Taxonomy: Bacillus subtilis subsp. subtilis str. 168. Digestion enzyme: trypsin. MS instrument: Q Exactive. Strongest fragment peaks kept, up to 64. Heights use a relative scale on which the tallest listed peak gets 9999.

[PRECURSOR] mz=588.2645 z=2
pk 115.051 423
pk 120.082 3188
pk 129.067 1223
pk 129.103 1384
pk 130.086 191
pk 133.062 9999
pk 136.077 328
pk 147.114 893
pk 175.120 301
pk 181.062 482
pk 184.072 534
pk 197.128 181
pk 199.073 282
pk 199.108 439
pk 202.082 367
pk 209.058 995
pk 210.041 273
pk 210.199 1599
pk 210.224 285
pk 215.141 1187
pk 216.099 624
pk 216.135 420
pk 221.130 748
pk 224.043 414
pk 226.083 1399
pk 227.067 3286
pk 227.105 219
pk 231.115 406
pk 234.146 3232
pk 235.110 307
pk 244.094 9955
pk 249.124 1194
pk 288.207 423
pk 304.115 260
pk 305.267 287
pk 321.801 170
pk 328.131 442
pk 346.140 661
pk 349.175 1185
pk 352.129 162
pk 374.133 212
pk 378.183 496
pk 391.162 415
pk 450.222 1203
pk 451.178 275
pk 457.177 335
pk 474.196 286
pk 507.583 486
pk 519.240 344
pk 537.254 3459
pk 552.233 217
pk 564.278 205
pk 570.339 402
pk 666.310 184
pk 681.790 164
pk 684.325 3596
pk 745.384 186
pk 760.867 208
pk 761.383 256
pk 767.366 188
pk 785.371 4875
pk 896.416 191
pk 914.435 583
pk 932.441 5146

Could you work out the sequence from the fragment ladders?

The precursor m/z of 588.2645 at charge 2+ translates to a neutral mass of 1174.514 Da.

The y-ion series, read from the C-terminus, with a start of 19.018 (water plus a proton):
y1 147.114: +128.096 = K
y2 234.146: +87.032 = S
y3 349.175: +115.029 = D
y4 450.222: +101.047 = T
y5 537.254: +87.032 = S
y6 684.325: +147.071 = F
y7 785.371: +101.046 = T
y8 932.441: +147.070 = F
Delta (MH+ - last y): 243.08 = possibly D + Q, or E + N

b series, N-terminal residue first, counted from a proton (1.007):
b2 244.094: +243.087 = possibly D + Q, or E + N, or G + W
b3 391.162: +147.068 = F

From these steps alone: [243.087 Da]FTFSTDSK.

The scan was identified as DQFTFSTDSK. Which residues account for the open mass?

The gap of 243.087 is DQ, calculated 243.086.
Calculated mass 1174.514 Da; observed 1174.514 Da.

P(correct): 0.99
Assigned peaks: y1 = 147.114, y2 = 234.146, y3 = 349.175, y4 = 450.222, y5 = 537.254, y6 = 684.325, y7 = 785.371, y8 = 932.441, b2 = 244.094, b3 = 391.162, y1-H2O = 129.103, y1-NH3 = 130.086, y2-H2O = 216.135, y5-H2O = 519.240, y6-H2O = 666.310, y7-H2O = 767.366, y8-H2O = 914.435, b2-H2O = 226.083, b2-NH3 = 227.067, b3-NH3 = 374.133, b4-H2O = 474.196, a2 = 216.099, int FT-CO = 221.130, int FT-H2O = 231.115, int FS = 235.110, int FT = 249.124, int STD = 304.115, imm F = 120.082